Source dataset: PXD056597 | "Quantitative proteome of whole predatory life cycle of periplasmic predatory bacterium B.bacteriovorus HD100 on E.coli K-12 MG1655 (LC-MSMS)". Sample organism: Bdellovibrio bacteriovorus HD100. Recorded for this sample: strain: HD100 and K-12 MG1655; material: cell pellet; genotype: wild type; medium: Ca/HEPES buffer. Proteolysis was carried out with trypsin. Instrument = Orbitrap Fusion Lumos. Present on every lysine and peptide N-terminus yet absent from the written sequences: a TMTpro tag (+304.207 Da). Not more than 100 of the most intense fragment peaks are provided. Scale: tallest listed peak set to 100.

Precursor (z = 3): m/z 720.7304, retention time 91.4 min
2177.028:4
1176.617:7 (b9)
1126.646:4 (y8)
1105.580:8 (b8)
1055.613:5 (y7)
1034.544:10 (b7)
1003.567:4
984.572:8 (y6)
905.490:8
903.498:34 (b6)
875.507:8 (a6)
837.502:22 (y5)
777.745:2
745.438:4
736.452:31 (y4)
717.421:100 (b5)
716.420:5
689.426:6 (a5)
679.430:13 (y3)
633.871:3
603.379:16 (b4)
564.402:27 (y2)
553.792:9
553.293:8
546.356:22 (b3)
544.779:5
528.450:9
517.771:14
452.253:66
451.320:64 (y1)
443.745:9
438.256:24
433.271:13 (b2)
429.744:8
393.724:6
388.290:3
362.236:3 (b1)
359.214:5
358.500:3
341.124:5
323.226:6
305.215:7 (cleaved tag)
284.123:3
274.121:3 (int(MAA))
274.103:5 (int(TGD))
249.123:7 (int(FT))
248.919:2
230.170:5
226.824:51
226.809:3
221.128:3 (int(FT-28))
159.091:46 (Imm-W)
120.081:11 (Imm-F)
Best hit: GAIGNWMAAFTGDIK, very high, 99%
Molecular formula: C86[13C]14H156N20[15N]4O26S
Theoretical neutral mass: 2159.1694 Da
Mass error: -0.0 ppm
Intensity explained: 64%
From protein: Uncharacterized protein (Bd3355, Q6MI24)
Position in protein: 526-540
Order taken from the database: none